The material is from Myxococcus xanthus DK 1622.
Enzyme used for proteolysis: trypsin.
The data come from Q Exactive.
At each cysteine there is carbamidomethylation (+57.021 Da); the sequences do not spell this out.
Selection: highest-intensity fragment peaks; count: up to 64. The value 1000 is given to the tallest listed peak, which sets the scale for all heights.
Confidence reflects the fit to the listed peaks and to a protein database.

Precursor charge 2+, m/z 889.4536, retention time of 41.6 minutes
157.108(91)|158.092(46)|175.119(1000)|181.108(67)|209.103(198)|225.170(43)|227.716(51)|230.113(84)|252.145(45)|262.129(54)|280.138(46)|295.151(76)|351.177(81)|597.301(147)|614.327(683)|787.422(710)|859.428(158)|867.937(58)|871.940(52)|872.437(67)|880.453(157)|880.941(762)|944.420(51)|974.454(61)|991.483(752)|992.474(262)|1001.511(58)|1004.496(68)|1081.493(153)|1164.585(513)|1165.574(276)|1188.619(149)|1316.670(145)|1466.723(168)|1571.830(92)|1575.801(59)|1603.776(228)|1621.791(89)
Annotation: 175.12 -> y1, 787.42 -> y6, 1001.51 -> y8, 1164.59 -> y9, 1621.79 -> y13, 614.33 -> b5, 991.48 -> b8, 1466.72 -> b12, 1603.78 -> b13, 157.11 -> y1-H2O, 158.09 -> y1-NH3, 295.15 -> y2-NH3, 597.30 -> b5-NH3, 859.43 -> b7-NH3, 974.45 -> b8-NH3, 880.45 -> precursor-H2O 2+, 880.94 -> precursor-NH3 2+, 181.11 -> AH-CO internal, 209.10 -> AH internal, 230.11 -> QT internal
Match: RLQTDYVDLYQAHR - very likely
PTMs: none | Elemental formula: C78H120N24O24 | Calculated mass: 1776.8907 Da | Explained intensity: 78% | Cleavages seen: 6 of 13 | From protein: Oxidoreductase, aldo/keto reductase family (MXAN_6482, Q1CYB9) | Position in protein: 109-122 | Organism: Myxococcus xanthus | Neutral mass: 1776.893 Da | Stretches of unproven order: L2-D5, V7-D8, L9-A12